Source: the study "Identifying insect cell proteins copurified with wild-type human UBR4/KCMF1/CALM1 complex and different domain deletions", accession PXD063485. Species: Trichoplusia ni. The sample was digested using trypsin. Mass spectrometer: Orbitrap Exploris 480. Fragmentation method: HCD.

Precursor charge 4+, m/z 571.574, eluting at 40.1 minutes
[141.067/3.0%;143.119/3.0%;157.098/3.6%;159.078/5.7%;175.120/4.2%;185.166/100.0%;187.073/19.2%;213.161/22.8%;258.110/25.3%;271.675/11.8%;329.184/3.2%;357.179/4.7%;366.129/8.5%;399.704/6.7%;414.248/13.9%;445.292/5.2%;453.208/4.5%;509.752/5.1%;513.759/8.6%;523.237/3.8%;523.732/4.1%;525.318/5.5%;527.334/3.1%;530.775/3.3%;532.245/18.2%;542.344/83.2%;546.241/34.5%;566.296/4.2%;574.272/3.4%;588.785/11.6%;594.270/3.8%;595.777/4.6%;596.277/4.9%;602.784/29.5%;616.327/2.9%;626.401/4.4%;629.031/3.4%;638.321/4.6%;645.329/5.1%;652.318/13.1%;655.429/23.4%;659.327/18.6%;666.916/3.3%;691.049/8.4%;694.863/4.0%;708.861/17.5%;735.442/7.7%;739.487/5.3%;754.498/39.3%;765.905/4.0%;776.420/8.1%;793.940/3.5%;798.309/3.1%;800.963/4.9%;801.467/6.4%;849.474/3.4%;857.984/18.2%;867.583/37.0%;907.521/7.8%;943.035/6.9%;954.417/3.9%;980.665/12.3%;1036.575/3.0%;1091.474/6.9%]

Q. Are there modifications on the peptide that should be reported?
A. None to report.

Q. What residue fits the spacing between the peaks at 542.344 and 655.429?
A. The spacing of 113.085 matches leucine or isoleucine (L/I), whose residue mass is 113.084.

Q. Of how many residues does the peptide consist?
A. The peptide is 21 residues long.

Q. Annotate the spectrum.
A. [(157.10, "internal VG"), (159.08, "internal GE-CO"), (185.17, "a2"), (187.07, "internal GE"), (213.16, "b2"), (258.11, "internal GEA"), (271.68, "y5 2+"), (357.18, "internal VGEA"), (445.29, "y4"), (525.32, "y5-NH3"), (542.34, "y5"), (629.03, "y17 3+"), (652.32, "b12 2+"), (655.43, "y6"), (666.92, "y12 2+"), (691.05, "y19 3+"), (708.86, "b13 2+"), (735.44, "y13 2+"), (754.50, "y7"), (800.96, "y14 2+"), (801.47, "y14 2+ M+1"), (849.47, "y15-NH3 2+"), (857.98, "y15 2+"), (867.58, "y8"), (907.52, "y16 2+"), (943.04, "y17 2+"), (980.67, "y9")]

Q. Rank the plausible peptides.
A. LVGEAVNMHNTHIIVIPAARK
Reliability: 99%

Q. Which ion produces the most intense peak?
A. The peak at m/z 185.166 is a2: the first 2 residues (LV), charge 1+, minus CO.